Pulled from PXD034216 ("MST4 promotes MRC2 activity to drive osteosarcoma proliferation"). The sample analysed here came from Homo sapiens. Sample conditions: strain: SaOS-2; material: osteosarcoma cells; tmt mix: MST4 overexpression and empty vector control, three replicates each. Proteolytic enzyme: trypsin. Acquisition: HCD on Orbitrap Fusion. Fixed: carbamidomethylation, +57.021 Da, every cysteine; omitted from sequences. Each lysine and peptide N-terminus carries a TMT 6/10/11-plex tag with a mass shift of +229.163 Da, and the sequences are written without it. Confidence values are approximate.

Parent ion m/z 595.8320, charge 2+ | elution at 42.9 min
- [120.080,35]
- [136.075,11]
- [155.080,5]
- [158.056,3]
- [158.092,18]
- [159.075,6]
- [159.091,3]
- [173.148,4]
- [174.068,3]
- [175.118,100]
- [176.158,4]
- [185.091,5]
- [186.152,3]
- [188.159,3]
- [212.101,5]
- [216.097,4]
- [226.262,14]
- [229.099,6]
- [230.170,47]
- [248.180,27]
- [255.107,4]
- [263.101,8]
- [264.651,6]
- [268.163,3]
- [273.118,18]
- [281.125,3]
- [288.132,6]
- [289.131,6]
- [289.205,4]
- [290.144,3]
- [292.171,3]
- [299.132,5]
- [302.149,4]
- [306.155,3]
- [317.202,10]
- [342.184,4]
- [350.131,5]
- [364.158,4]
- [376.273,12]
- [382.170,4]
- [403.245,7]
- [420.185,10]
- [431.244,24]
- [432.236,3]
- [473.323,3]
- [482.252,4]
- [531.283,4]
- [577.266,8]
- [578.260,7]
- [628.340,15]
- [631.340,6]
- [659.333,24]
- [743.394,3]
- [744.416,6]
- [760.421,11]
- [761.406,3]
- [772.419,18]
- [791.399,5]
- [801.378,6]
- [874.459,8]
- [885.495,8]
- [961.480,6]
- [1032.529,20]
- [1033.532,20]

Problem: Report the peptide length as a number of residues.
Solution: Residue count: 8.

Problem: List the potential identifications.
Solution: SNPMILMR
Confidence: high

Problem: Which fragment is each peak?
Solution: y1-NH3 at 158.092; y1 at 175.118; tag ion at 230.170; y2-NH3 at 289.131; a1 at 289.205; y2 at 306.155; b1 at 317.202; internal-PMI at 342.184; a2 at 403.245; b2 at 431.244; a4 at 631.340; b4 at 659.333; y6-NH3 at 743.394; y6 at 760.421; b5 at 772.419; y7 at 874.459; b6 at 885.495

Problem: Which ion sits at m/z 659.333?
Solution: m/z 659.333 is b4: the first 4 residues (SNPM), charge 1+.

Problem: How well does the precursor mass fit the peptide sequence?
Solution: Referenced to the computed m/z of 595.8330, the error is -1.7 ppm.

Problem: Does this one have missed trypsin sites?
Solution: Zero.

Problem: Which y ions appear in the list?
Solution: y1, y2, y6 and y7.